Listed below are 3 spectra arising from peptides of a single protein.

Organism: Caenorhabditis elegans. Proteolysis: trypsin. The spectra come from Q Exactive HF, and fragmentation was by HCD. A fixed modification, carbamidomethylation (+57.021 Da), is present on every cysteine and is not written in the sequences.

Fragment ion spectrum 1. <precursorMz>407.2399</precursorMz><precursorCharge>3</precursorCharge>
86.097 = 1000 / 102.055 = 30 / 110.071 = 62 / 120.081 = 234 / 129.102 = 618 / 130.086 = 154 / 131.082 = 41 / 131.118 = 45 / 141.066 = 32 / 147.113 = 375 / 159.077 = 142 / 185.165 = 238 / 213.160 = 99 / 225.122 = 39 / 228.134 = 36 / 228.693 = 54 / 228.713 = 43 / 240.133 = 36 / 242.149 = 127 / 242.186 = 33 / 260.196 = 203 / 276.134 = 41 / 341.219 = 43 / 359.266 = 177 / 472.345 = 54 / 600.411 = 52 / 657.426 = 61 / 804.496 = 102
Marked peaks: 147.113 y1 +K; 260.196 y2 +L; 359.266 y3 +V; 472.345 y4 +I; 657.426 y6 +NA; 804.496 y7 +F; 159.077 b2 +TG; 129.102 y1-H2O; 130.086 y1-NH3; 242.186 y2-H2O; 141.066 b2-H2O; 131.082 a2; 185.165 IV-CO internal; 213.160 IV internal; 86.097 immonium L/I; 102.055 immonium E; 120.081 immonium F
Candidate: TGEKFNAIVLK
How sure: very high, 99%

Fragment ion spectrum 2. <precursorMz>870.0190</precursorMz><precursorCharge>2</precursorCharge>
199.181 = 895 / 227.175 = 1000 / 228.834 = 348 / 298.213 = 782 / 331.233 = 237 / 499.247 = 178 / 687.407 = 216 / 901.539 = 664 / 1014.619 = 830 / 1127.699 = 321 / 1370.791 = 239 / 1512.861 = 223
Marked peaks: 331.233 y3 +ALK; 687.407 y6 +DQL; 901.539 y8 +TL; 1014.619 y9 +I; 1127.699 y10 +I; 1370.791 y13 +GGE; 1512.861 y15 +AA; 227.175 b2 +IL; 298.213 b3 +A; 199.181 a2
Candidate: ILAAGGEIITLDQLALK
How sure: very high, 99%

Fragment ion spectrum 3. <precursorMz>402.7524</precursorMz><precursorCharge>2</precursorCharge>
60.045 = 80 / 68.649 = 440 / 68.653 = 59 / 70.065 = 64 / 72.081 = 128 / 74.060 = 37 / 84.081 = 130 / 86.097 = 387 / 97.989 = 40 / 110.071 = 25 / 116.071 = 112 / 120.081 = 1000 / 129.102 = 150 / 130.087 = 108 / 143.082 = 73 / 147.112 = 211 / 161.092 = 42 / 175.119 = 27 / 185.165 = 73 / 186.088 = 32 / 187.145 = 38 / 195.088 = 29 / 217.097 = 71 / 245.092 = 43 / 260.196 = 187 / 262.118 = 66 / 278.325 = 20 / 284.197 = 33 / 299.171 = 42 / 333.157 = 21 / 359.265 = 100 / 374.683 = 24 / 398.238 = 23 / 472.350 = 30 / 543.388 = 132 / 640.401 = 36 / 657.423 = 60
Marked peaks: 147.112 y1 +K; 260.196 y2 +L; 359.265 y3 +V; 472.350 y4 +I; 543.388 y5 +A; 657.423 y6 +N; 262.118 b2 +FN; 333.157 b3 +A; 129.102 y1-H2O; 130.087 y1-NH3; 640.401 y6-NH3; 245.092 b2-NH3; 186.088 NA internal; 284.197 AIV internal; 299.171 NAI internal; 398.238 NAIV internal; 72.081 immonium V; 84.081 immonium K-NH3; 86.097 immonium L/I; 120.081 immonium F
Candidate: FNAIVLK
How sure: very high, 99%

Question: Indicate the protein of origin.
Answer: Large ribosomal subunit protein eL18 (rpl-18, O45946).

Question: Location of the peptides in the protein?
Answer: TGEKFNAIVLK (39-49), FNAIVLK (43-49), ILAAGGEIITLDQLALK (113-129).

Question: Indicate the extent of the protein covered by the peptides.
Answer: 15% (28 of 188 residues).